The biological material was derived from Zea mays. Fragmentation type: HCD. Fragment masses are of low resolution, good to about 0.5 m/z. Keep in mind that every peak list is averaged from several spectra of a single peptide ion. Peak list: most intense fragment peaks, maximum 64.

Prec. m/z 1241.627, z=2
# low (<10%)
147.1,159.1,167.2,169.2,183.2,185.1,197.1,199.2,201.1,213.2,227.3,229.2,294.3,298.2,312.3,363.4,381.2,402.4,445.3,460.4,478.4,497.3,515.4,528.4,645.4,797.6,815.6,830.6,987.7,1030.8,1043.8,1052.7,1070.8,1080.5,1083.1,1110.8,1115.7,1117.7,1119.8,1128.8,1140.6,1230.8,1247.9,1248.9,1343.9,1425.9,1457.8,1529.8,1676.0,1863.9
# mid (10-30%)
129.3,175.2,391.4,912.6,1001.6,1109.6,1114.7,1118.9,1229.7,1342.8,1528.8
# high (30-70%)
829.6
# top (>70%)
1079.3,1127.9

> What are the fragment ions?
175.2 = y1 | 402.4 = y3 | 645.4 = y5 | 829.6 = y7 | 1001.6 = y9 | 1114.7 = y10 | 1229.7 = y11 | 1342.8 = y12 | 1457.8 = y13 | 1528.8 = y14 | 1676.0 = y15 | 1863.9 = y17 | 1030.8 = y19(2+) | 1079.3 = y20(2+) | 1127.9 = y21(2+) | 229.2 = b2 | 1140.6 = b11 | 1118.9 = y21-H2O(2+) | 201.1 = a2 | 298.2 = a3 | 830.6 = y7 M+1 | 1115.7 = y10 M+1 | 1230.8 = y11 M+1 | 1343.9 = y12 M+1 | 1529.8 = y14 M+1

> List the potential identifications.
DIPPPVSTFADIDLGDALNENIR
Estimated probability: 99%
Runners-up: none

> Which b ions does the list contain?
b2 and b11.

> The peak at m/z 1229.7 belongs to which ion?
m/z 1229.7 = y11; the last 11 residues (DLGDALNENIR), charge 1+.

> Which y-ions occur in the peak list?
y1, y3, y5, y7, y9, y10, y11, y12, y13, y14, y15, y17, y19, y20 and y21.